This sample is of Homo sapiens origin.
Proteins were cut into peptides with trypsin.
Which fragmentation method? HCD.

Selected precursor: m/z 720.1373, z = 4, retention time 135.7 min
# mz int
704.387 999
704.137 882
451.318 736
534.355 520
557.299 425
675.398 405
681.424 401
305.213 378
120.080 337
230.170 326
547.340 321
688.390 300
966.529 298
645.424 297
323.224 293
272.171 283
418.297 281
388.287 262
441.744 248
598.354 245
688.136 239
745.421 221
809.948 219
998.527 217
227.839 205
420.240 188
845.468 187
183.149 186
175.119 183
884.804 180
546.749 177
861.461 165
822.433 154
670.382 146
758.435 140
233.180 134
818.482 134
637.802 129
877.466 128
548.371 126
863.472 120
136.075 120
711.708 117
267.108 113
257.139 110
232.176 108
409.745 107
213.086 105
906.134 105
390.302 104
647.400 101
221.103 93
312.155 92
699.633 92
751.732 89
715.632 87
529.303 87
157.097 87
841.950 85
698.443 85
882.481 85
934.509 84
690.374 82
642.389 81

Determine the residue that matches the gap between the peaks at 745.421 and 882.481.
Observed 137.060, residue mass 137.059, matched to histidine (H).

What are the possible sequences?
[+304.2071]-LEQM[+15.9949]PSK[+304.2071]EDAIEHFM[+15.9949]K[+304.2071]
P(correct): 0.99

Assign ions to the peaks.
F immonium = 120.080; cleaved tag = 305.213; a1 = 390.302; y4-CH4SO++ = 409.745; b1 = 418.297; y4++ = 441.744; y1 = 451.318; y2-CH4SO = 534.355; b2 = 547.340; y2 = 598.354; a3 = 647.400; b3 = 675.398; y3-CH4SO = 681.424; parent-CH4SO++++ = 704.137; parent-CH4SO++++ iso1 = 704.387; b13+++ = 711.708; parent-H2O++++ = 715.632; y3 = 745.421; b4-CH4SO = 758.435; y4-CH4SO = 818.482; b4 = 822.433; b9++ = 841.950; int PSK[+304.2071]ED = 861.461; b10++ = 877.466; y4 = 882.481; b12++ = 998.527

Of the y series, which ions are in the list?
y1, y2, y3 and y4.

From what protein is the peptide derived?
Poly [ADP-ribose] polymerase 1 (PARP1, P09874), residues 601 to 616.

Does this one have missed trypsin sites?
The peptide has 1, after K7.

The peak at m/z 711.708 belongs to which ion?
m/z 711.708 corresponds to b13+++, i.e. the first 13 residues (LEQMPSKEDAIEH), charge 3+.